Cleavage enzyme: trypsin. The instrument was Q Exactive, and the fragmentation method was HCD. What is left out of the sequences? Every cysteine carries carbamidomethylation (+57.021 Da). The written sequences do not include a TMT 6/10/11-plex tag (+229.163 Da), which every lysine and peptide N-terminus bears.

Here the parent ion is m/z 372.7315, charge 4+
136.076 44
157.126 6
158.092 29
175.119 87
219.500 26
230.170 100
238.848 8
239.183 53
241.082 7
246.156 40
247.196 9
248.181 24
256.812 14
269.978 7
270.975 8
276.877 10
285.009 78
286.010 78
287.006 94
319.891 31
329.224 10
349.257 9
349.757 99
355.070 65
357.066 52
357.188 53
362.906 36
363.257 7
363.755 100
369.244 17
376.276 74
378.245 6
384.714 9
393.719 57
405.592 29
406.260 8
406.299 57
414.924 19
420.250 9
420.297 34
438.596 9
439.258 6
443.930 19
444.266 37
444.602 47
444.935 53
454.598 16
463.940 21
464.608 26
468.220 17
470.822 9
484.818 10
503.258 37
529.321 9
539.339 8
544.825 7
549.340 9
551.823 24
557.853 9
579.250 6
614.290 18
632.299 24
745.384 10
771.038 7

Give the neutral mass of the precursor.
1486.897 Da [(m/z − 1.00728) × 4].

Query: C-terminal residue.
R = arginine.

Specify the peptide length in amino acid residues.
8 residues in total.

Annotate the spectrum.
y1-NH3	158.092
y1	175.119
whole tag	230.170
y2	246.156
b4+++	329.224
y3-NH3	357.188
b2-NH3++	363.755
b6+++	414.924
b3-NH3++	420.297
b4-NH3++	484.818
y4	503.258
b5-NH3++	549.340
y7++	551.823
b5++	557.853
y5-H2O	614.290
y5	632.299
y6	745.384

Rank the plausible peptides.
RKLEEQAR (prob. 0.99)

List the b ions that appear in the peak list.
b4, b5 and b6.